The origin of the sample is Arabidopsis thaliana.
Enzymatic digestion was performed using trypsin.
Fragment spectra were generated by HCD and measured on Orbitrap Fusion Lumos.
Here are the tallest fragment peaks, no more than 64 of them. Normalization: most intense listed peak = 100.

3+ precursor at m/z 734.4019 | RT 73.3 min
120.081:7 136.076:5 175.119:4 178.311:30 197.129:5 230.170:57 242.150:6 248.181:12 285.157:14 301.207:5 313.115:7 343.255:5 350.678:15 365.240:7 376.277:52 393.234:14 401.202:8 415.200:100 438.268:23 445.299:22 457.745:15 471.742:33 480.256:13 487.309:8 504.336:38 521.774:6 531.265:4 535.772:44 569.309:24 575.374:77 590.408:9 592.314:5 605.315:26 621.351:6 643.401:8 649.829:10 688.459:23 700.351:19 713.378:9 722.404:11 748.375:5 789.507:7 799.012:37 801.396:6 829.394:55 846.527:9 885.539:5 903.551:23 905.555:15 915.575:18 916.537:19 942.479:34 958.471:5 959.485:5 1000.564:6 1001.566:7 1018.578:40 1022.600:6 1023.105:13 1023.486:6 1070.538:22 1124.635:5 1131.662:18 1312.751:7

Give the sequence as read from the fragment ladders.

Neutral mass 2200.184 Da (precursor m/z 734.4019, 3+).

In the y series, reading runs from the C-terminus and begins at water plus a proton (19.018):
y1 376.277: +357.259 = K(+229.16)
y2 504.336: +128.059 = Q
y3 575.374: +71.038 = A
y4 688.459: +113.085 = L/I
y5 789.507: +101.048 = T
y6 846.527: +57.020 = G
y7 903.551: +57.024 = G
y8 1018.578: +115.027 = possibly D
y9 1131.662: +113.084 = L/I
The whole peptide (MH+) lies 1069.53 above the last y ion, matching a stretch of undetermined residues

b ladder from the N-terminus, baseline proton = 1.007:
b1 301.207: +300.200 = A with the terminal +229.16
b2 438.268: +137.061 = H
b3 569.309: +131.041 = M
b4 700.351: +131.042 = M
b5 829.394: +129.043 = E
b6 942.479: +113.085 = L/I
b7 1070.538: +128.059 = Q

The steps fix [+229.1629]-AHMMELQL[gap 115.027]GGTLAQK[+229.1629], where a mass stands for residues that they leave open. Each L may be isoleucine.

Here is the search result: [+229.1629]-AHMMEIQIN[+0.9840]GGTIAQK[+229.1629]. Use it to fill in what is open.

- N[+0.9840]: calculated 115.027, observed 115.027
The peptide's calculated mass is 2200.175 Da.

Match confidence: 0.99
Annotation: 376.277 is y1 +K[+229.1629], 504.336 is y2 +Q, 575.374 is y3 +A, 688.459 is y4 +I, 789.507 is y5 +T, 846.527 is y6 +G, 903.551 is y7 +G, 1018.578 is y8 +N[+0.9840], 1131.662 is y9 +I, 301.207 is b1 +[+229.1629]-A, 438.268 is b2 +H, 569.309 is b3 +M, 285.157 is b3^2+, 700.351 is b4 +M, 350.678 is b4^2+, 829.394 is b5 +E, 415.200 is b5^2+, 942.479 is b6 +I, 471.742 is b6^2+, 1070.538 is b7 +Q, 535.772 is b7^2+, 592.314 is b8^2+ +I, 649.829 is b9^2+ +N[+0.9840], 487.309 is y2-17, 885.539 is y7-18, 1000.564 is y8-18, 748.375 is b12-18^2+, 801.396 is a5, 242.150 is internal-IQ, 230.170 is intact tag, 1001.566 is y8-18 isotope